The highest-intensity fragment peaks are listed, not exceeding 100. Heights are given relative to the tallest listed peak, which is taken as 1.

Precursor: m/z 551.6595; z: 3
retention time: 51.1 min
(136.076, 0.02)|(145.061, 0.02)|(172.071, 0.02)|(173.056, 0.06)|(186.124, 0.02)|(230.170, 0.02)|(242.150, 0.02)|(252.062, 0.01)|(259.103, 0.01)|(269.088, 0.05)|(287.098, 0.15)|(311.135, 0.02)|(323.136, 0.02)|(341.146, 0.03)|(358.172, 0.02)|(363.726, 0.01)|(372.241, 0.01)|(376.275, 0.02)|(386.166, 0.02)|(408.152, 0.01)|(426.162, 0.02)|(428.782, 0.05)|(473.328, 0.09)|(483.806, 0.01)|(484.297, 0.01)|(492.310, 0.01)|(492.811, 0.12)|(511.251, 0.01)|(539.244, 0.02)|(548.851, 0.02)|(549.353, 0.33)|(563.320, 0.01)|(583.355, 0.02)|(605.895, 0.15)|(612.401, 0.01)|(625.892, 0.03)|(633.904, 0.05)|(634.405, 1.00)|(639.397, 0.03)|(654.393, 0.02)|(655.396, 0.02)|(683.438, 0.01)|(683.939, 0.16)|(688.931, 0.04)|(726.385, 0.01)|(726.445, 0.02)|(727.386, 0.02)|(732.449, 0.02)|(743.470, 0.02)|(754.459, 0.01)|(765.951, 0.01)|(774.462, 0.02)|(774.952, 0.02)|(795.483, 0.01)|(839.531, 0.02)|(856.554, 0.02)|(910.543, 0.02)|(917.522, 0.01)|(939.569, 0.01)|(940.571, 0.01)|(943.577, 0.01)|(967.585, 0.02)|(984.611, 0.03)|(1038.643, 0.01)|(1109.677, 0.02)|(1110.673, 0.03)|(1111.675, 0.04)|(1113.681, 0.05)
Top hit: DGNVGLIQLNRPK[TMT6plex]
Match confidence: 99%
Mods: a TMT 6/10/11-plex tag on K13
Theoretical neutral mass: 1651.9572 Da
Precursor mass error: -0.3 ppm
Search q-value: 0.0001
From protein: Enoyl-CoA hydratase, mitochondrial (A0ABI7X9J1)
Location: 268-280
Measured neutral mass: 1651.957 Da
Interpreted peaks: 145.061: a2 | 172.071: GN internal | 173.056: b2 | 230.170: whole tag | 242.150: IQ internal | 259.103: a3 | 269.088: b3-H2O | 287.098: b3 | 358.172: a4 | 363.726: y4-NH3++ | 372.241: y4++ | 376.275: y1 | 386.166: b4 | 426.162: b5-NH3 | 428.782: y5++ | 473.328: y2 | 484.297: y6-NH3++ | 492.811: y6++ | 539.244: b6-NH3 | 549.353: y7++ | 605.895: y8++ | 612.401: y3-NH3 | 625.892: y9-NH3++ | 634.405: y9++ | 683.939: y10++ | 726.445: y4-NH3 | 732.449: y11-NH3++ | 743.470: y4 | 839.531: y5-NH3 | 856.554: y5 | 967.585: y6-NH3 | 984.611: y6

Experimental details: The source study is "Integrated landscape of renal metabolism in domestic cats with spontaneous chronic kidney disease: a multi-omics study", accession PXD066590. The sample derives from Felis catus. The sample: material: kidney medulla. Cleaved with trypsin. Instrument = Orbitrap Fusion Lumos.